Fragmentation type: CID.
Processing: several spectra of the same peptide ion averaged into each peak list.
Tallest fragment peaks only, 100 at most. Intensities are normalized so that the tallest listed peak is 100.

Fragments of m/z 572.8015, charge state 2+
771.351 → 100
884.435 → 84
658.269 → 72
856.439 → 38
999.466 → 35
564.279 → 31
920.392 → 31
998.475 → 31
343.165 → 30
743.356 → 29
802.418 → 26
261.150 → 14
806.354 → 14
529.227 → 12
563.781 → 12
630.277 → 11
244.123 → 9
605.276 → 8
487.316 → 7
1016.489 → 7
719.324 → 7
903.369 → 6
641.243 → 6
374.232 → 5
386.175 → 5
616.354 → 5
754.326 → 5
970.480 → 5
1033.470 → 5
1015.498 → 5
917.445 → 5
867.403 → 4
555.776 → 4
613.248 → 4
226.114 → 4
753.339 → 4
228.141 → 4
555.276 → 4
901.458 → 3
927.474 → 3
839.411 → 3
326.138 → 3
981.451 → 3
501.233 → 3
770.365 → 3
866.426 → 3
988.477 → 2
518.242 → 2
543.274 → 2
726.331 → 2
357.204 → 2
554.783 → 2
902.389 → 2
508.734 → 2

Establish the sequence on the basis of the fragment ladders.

The precursor is at m/z 572.8015, its charge is 2+, and its neutral mass is 1143.588 Da.

y fragments, read from the C-terminus, starting with one water and one proton (19.018):
y2 261.150: +242.132 = a gap consistent with E + L/I, or K + N
y3 374.232: +113.082 = L/I
y4 487.316: +113.084 = L/I
y5 616.354: +129.038 = E
y? 802.418: +186.064 = a gap consistent with W, or A + D, or E + G
y? 917.445: +115.027 = perhaps D
y? 988.477: +71.032 = A
Interval from the last y ion to the full peptide (MH+): 156.12 = R

b-ion ladder, read starting at the N-terminus, from a single proton (1.007):
b2 228.141: +227.134 = a gap consistent with A + R, or L/I + N, or Q + V
b3 343.165: +115.024 = perhaps D
b? 529.227: +186.062 = a gap consistent with W, or A + D, or E + G
b? 658.269: +129.042 = E
b? 771.351: +113.082 = L/I
b? 884.435: +113.084 = L/I
b? 998.475: +114.040 = N
Beyond the last b ion, up to the whole peptide (MH+, less water): 128.11 = K

Combined: RA{115.024}{186.062}ELLNK. These steps give only the mass of each gap. Read L as L or I.

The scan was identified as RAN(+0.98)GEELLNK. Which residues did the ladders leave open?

Gap 115.024 -> N(+0.98) (115.027)
Gap 186.062 -> GE (186.064)
Its calculated mass is 1143.588 Da, and the precursor gives 1143.588.

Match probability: 0.99
Ions assigned: 261.150 -> y2 +NK; 374.232 -> y3 +L; 487.316 -> y4 +L; 616.354 -> y5 +E; 802.418 -> y7 +GE; 917.445 -> y8 +N(+0.98); 988.477 -> y9 +A; 228.141 -> b2 +RA; 343.165 -> b3 +N(+0.98); 529.227 -> b5 +GE; 658.269 -> b6 +E; 771.351 -> b7 +L; 386.175 -> b7++; 884.435 -> b8 +L; 998.475 -> b9 +N; 244.123 -> y2-NH3; 357.204 -> y3-NH3; 970.480 -> y9-H2O; 326.138 -> b3-NH3; 641.243 -> b6-NH3; 753.339 -> b7-H2O; 754.326 -> b7-NH3; 866.426 -> b8-H2O; 867.403 -> b8-NH3; 981.451 -> b9-NH3; 501.233 -> a5; 630.277 -> a6; 743.356 -> a7; 856.439 -> a8; 563.781 -> precursor-H2O++; 564.279 -> precursor-NH3++; 999.466 -> b9 isotope